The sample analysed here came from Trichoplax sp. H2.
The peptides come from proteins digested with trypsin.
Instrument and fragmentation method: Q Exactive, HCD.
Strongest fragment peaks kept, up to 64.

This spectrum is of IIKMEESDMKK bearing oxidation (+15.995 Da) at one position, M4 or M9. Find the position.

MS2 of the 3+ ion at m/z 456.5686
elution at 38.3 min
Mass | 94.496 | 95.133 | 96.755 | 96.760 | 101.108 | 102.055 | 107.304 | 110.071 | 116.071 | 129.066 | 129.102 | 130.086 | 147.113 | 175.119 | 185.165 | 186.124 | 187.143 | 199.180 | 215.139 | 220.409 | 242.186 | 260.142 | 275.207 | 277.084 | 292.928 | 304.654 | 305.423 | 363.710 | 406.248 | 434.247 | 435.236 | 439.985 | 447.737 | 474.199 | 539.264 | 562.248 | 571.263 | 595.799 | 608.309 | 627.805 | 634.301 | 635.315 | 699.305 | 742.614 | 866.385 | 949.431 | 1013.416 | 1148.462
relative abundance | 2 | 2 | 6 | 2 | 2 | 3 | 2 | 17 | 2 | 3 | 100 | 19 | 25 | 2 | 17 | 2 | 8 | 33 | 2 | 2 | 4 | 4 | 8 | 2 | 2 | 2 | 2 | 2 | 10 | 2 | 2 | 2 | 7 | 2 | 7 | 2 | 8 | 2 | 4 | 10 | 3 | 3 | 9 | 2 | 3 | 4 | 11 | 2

The site turns out to be M4: IIKM[+15.9949]EESDMKK. Take y(3) at 406.248, y(5) at 608.309 and y(7) at 866.385: this evidence fits M4 and not M9.

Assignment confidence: 0.99
Annotated peaks:
y(1)-H2O	129.102
a(2)	199.180
y(1)	147.113
y(1)-NH3	130.086
y(8)	1013.416
y(3)	406.248
y(10)^2	627.805
y(2)	275.207
y(9)^2	571.263
y(9)-CH4SO^2	539.264
y(8)-CH4SO	949.431
y(5)	608.309
immonium E	102.055
y(7)	866.385
immonium K	101.108
y(5)^2	304.654
p-CH4SO^3	435.236